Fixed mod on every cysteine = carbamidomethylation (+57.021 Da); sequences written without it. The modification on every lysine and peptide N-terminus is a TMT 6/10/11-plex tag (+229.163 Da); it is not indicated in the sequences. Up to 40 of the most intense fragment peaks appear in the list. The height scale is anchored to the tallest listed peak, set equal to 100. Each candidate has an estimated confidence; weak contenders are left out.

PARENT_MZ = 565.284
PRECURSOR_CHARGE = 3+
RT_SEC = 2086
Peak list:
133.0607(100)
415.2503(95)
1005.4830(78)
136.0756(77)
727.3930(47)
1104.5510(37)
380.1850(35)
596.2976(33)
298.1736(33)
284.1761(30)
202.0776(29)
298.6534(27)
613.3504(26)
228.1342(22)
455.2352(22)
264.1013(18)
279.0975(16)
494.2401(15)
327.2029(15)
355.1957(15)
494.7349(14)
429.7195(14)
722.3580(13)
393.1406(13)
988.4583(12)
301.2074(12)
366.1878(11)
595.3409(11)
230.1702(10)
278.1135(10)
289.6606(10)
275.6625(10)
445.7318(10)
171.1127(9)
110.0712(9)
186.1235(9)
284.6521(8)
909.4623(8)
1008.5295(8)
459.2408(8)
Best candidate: ANPTNYDVINVMN (high, 99%)
Calculated mass: 1692.8344 Da
Cleavages seen: 8 of 12
Protein match: DUF4251 domain-containing protein (EU348_13425, A0A411DP49)
Cleavage: one end was not made by the enzyme
Peak assignments: y1+ 133.0607, b2+ 415.2503, b7+ 1005.4830, immonium Y 136.0756, b5+ 727.3930, b8+ 1104.5510, b4+ 613.3504, internal IN 228.1342, y2+ 264.1013, internal YD 279.0975, internal VIN 327.2029, internal NYD 393.1406, b7-NH3+ 988.4583, b1+ 301.2074, b4-H2O+ 595.3409, whole tag 230.1702, internal NY 278.1135

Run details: Source species: Chryseobacterium sp. P567. The sample: strain: WX1; material: cells; time: 24 h; medium: doxycycline degradation medium. Proteins were proteolysed with trypsin. Run on Orbitrap Exploris 480, fragmented with HCD.